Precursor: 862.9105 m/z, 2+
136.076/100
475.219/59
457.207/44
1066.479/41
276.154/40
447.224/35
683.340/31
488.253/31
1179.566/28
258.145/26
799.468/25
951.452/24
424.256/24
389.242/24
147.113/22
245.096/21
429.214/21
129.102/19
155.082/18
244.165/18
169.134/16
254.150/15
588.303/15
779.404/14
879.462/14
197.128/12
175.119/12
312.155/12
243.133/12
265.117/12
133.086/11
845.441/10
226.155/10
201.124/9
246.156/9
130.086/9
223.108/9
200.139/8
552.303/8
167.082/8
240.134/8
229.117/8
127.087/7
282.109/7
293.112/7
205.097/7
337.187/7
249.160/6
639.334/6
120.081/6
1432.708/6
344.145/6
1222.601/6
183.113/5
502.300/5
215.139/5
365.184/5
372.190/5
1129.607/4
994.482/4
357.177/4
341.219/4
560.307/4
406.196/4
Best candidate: YEGPVIDGDTW[Trp->Kynurenin]LEAR
Probability correct: 85%
PTMs: oxidation to kynurenine on W11
Chemical formula: C76H113N19O27
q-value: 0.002
Peak identities: [(136.08, "imm Y"), (1066.48, "y9+"), (1179.57, "y10+"), (951.45, "y8+"), (254.15, "internal GPV"), (779.40, "y6+"), (175.12, "y1+"), (265.12, "a2+"), (246.16, "y2+"), (293.11, "b2+"), (1432.71, "y13+")]

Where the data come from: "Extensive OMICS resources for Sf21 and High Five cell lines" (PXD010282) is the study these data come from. Organisms in this study: Spodoptera frugiperda and Trichoplusia ni. The sample: strain: Sf21; material: cells; extract: tryptic peptides, high pH reversed-phase prefractionated; method: MaxQuant Andromeda peak list, HCD FTMS. Peptides were produced with trypsin as the protease. Multiply charged fragments may be listed at their singly charged m/z, since the data were charge-deconvoluted.